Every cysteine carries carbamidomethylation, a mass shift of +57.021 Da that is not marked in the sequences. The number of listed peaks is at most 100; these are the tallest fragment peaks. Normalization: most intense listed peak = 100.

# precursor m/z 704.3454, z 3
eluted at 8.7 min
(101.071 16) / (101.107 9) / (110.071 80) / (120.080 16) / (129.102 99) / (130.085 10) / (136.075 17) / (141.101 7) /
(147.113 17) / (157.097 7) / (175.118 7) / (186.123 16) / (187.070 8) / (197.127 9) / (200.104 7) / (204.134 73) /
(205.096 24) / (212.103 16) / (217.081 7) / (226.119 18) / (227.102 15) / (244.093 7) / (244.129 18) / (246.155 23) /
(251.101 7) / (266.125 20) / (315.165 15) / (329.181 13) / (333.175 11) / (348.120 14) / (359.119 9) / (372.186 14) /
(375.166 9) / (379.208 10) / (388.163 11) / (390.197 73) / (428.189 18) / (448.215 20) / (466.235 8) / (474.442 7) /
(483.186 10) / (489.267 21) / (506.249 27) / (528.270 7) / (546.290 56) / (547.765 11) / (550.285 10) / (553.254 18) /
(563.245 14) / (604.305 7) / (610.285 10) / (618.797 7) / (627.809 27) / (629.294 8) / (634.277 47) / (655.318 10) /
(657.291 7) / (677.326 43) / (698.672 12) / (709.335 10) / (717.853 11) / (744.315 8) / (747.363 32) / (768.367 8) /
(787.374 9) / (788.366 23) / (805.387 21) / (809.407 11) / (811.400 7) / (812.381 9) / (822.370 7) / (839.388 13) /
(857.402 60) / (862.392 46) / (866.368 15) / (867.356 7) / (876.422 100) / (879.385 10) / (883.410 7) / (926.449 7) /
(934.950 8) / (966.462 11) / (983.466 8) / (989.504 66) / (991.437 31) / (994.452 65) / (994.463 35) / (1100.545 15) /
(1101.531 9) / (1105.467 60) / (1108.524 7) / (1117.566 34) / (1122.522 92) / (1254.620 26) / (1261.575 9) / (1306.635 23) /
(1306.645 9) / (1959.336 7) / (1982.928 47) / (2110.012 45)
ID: KDSYYSIHQIAQMGVGEGK
Conf.: 99%
Other candidates: none found
Modified residues: none; Chemical formula: C92H143N25O30S; Calculated mass: 2110.0153 Da; Error: -0.5 ppm; Bonds covered: 17 of 18; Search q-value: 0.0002; Neutral mass: 2110.014 Da; Order not shown by the fragments: S3-Y4
Annotation: y1 +K = 147.113; y2 +G = 204.134; y3 +E = 333.175; y4 +G = 390.197; y5 +V = 489.267; y6 +G = 546.290; y7 +M = 677.326; y8 +Q = 805.387; y9 +A = 876.422; y10 +I = 989.504; y11 +Q = 1117.566; y12 +H = 1254.620; y12^2+ = 627.809; y15^2+ +YSI = 809.407; y18 +DSY = 1982.928; b2 +KD = 244.129; b5 +SYY = 657.291; b6 +S = 744.315; b7 +I = 857.402; b8 +H = 994.463; b9 +Q = 1122.522; b11 +IA = 1306.645; b12^2+ +Q = 717.853; y1-H2O = 129.102; y1-NH3 = 130.085; y2-H2O = 186.123; y3-H2O = 315.165; y4-H2O = 372.186; y6-H2O = 528.270; y8-H2O = 787.374; y8-NH3 = 788.366; y11-NH3 = 1100.545; y11-H2O^2+ = 550.285; y18-NH3^2+ = 983.466; b2-H2O = 226.119; b2-NH3 = 227.102; b7-H2O = 839.388; b9-NH3^2+ = 553.254; b12-NH3^2+ = 709.335; a1 = 101.107; a5 = 629.294; a8 = 966.462; parent-NH3^3+ = 698.672; int(GV) = 157.097; int(GE) = 187.070; int(AQ) = 200.104; int(GEG) = 244.093; int(SY) = 251.101; int(HQ) = 266.125; int(IHQ) = 379.208; int(AQMG) = 388.163; imm Q = 101.071; imm H = 110.071; imm Y = 136.075

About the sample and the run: The proteins underwent trypsin digestion. Which instrument? Orbitrap Fusion Lumos.